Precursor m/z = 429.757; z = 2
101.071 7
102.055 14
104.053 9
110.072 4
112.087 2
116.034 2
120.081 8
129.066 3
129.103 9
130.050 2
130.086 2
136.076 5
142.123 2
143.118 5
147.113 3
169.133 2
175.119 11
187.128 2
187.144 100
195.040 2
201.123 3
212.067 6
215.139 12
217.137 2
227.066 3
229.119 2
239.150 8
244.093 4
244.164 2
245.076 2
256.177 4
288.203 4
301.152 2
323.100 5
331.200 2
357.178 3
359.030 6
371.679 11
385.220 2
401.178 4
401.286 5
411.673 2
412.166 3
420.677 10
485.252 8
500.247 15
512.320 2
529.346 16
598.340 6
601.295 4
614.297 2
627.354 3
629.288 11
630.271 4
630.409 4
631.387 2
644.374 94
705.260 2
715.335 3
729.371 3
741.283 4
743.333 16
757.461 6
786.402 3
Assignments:
a2	187.144
y5	644.374
y4	529.346
b2	215.139
y1	175.119
imm(Q)	101.071
y6	757.461
y3	401.286
int DQ	244.093
y2	288.203
int ID-CO	201.123
int IDQ	357.178
y4-NH3	512.320
imm(R-NH3)	112.087
int ID	229.119
ID: TIDQLLR
Estimated confidence: 95%
Alternatives: none in contention
Elemental formula: C37H67N11O12; Bonds covered: 6 of 6; Order not shown by the fragments: none

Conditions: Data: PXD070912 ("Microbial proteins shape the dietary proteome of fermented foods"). Sample conditions: material: tempeh; extract: SDS lysate, S-Trap tryptic peptides. Cleavage enzyme: trypsin. Spectra were acquired by HCD fragmentation; the instrument was Orbitrap Exploris 480.